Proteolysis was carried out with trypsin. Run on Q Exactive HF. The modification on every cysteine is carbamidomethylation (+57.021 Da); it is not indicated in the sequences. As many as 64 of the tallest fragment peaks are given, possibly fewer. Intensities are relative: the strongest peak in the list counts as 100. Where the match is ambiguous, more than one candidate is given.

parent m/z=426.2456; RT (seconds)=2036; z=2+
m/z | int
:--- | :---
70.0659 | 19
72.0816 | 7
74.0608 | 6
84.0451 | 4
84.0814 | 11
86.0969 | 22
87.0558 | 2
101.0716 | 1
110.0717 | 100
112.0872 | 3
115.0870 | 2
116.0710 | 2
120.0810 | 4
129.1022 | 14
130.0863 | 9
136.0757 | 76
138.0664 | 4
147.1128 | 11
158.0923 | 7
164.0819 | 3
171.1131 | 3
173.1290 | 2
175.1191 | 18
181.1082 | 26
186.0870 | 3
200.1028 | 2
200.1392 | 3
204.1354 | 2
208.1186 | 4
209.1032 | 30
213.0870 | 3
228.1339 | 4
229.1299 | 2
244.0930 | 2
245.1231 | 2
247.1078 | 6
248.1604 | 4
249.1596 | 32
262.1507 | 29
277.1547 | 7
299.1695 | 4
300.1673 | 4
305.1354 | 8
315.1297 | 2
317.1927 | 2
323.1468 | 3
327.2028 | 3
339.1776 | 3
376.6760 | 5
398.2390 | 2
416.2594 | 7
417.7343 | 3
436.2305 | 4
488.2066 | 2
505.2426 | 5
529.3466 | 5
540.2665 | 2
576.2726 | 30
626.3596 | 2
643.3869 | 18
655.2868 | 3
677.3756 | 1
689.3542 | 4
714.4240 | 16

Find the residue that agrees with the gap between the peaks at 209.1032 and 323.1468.
A difference of 114.0436 is observed; it matches asparagine (N), residue mass 114.0429.

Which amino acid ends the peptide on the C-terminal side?
It is arginine (R).

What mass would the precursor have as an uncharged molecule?
850.477 Da, from (m/z − 1.00728) × 2.

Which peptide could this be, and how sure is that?
HANIVAAR - 99%

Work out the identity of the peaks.
72.0816 is Imm-V, 86.0969 is Imm-L/I, 87.0558 is Imm-N, 110.0717 is Imm-H, 112.0872 is Imm-R-NH3, 158.0923 is y1-NH3+, 171.1131 is internal VA, 175.1191 is y1+, 181.1082 is a2+, 186.0870 is internal AN, 200.1392 is internal NI-CO, 209.1032 is b2+, 228.1339 is internal NI, 229.1299 is y2-NH3+, 299.1695 is internal ANI, 300.1673 is y3-NH3+, 305.1354 is b3-H2O+, 317.1927 is y3+, 323.1468 is b3+, 327.2028 is internal NIV, 398.2390 is internal ANIV, 416.2594 is y4+, 417.7343 is parent-NH3++, 436.2305 is b4+, 529.3466 is y5+, 626.3596 is y6-NH3+, 643.3869 is y6+, 677.3756 is b7+, 714.4240 is y7+

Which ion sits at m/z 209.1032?
Peak at m/z 209.1032, assigned b2+: the first 2 residues (HA), charge 1+.

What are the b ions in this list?
b2, b3, b4 and b7.